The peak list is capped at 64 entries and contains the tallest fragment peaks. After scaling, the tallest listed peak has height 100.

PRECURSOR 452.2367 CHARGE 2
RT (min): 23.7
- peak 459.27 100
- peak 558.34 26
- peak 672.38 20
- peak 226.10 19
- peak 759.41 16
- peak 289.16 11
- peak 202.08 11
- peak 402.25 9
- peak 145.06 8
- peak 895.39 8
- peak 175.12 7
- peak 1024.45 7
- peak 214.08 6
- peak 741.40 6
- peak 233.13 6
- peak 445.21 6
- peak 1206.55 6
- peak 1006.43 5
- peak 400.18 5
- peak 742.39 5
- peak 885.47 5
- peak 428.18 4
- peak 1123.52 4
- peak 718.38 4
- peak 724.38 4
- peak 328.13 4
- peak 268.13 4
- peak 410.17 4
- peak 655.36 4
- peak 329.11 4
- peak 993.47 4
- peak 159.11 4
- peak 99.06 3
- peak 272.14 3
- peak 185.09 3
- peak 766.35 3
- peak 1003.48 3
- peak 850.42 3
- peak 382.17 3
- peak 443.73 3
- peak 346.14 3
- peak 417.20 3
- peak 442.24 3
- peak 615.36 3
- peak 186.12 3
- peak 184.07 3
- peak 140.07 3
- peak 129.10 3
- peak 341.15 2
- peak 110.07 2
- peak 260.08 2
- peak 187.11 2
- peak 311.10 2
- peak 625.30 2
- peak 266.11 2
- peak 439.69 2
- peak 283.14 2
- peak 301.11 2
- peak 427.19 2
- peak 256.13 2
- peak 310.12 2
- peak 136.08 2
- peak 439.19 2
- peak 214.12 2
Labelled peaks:
- b2, 145.06
- y1, 175.12
- int. SN-18, 184.07
- int. NV-28, 186.12
- int. SN, 202.08
- b3-18, 214.08
- int. NV, 214.12
- y2-17, 272.14
- y2, 289.16
- b4-18, 328.13
- b4-17, 329.11
- b4, 346.14
- y3, 402.25
- b5-18, 427.19
- b5-17, 428.18
- y4-17, 442.24
- b5, 445.21
- y4, 459.27
- y5, 558.34
- y6-17, 655.36
- y6, 672.38
- y7-18, 741.40
- y7-17, 742.39
- y7, 759.41
Call: GSSNVGINR, 99%
Modifications: none; Precursor error: +2.1 ppm; Source protein: Cryptochrome-1 (CRY1, Q16526); Position in protein: 43-51; Neutral mass: 902.459 Da

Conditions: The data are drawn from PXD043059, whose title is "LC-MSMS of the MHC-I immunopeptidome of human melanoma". The sample comes from Homo sapiens. Proteolytic digestion was not part of the sample preparation. Run on orbitrap.